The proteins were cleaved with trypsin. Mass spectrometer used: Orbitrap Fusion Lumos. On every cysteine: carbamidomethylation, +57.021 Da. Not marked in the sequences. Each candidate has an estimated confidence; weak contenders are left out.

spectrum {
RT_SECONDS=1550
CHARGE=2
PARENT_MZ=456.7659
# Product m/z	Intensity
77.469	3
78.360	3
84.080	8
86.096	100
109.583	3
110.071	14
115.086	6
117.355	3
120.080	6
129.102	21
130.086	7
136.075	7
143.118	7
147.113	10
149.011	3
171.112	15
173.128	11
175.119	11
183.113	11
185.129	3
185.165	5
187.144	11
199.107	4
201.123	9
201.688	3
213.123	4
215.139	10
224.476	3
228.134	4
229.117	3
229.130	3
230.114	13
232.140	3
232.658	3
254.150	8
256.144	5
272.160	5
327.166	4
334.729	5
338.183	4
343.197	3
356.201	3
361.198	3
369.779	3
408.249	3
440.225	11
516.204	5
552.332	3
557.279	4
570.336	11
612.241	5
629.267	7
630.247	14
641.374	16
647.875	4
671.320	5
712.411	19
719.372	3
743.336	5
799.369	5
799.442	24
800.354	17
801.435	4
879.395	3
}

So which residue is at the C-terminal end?
That is arginine (R).

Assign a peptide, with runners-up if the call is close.
ISAALPANR
Match probability: 99%

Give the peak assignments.
  175.119 y1
  229.130 y4^2
  570.336 y5
  641.374 y6
  712.411 y7
  799.442 y8
  201.123 b2
  272.160 b3
  343.197 b4
  440.225 y4-NH3
  183.113 b2-H2O
  254.150 b3-H2O
  173.128 a2
  185.129 internal AL
  230.114 internal SAA
  86.096 immonium L/I

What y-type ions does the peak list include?
y1, y4, y5, y6, y7 and y8.

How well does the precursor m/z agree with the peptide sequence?
Calc. m/z 456.7667, error -1.8 ppm.